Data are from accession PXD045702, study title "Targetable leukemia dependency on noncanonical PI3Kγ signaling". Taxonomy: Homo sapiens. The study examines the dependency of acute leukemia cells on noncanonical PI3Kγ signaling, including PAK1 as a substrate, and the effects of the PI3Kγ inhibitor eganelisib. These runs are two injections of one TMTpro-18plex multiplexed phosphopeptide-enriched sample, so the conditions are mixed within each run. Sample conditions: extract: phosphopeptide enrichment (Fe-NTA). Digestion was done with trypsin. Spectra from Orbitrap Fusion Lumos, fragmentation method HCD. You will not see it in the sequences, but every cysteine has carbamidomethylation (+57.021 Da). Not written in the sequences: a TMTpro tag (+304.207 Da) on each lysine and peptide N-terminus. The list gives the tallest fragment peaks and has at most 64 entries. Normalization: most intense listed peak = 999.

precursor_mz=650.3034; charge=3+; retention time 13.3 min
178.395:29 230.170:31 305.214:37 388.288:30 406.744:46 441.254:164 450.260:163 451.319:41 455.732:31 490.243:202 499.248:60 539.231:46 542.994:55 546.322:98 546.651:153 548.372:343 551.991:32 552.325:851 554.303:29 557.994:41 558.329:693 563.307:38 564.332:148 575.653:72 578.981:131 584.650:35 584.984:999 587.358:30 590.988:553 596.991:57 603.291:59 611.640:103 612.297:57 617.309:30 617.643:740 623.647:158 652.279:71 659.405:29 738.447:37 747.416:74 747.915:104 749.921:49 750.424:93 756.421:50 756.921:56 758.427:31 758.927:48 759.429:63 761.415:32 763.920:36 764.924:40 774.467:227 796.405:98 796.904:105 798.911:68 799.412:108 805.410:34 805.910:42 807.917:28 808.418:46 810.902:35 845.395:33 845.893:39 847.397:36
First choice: RGS[+79.9663]RS[+79.9663]S[+79.9663]PEPK [0.90]
Modifications: phosphorylation on S3, phosphorylation on S5 and phosphorylation on S6
Molecular formula: C60[13C]14H130N19[15N]4O31P3
Theoretical neutral mass: 1947.8867 Da
Matched intensity: 20%
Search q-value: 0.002
Source protein: Serine/arginine repetitive matrix protein 2 (SRRM2, Q9UQ35)
Location: 1670-1679
Organism: Homo sapiens
Residues the ladder does not order: R1-S6, P7-E8
Ion assignments: 617.643: precursor-H3PO4+++ | 548.372: y2 | 774.467: y4 | 652.279: b8-H3PO4++ | 539.231: b6-H3PO4++ | 451.319: y1 | 305.214: cleaved tag | 455.732: b5-H3PO4++ | 587.358: b3-H3PO4 | 659.405: y3-H2O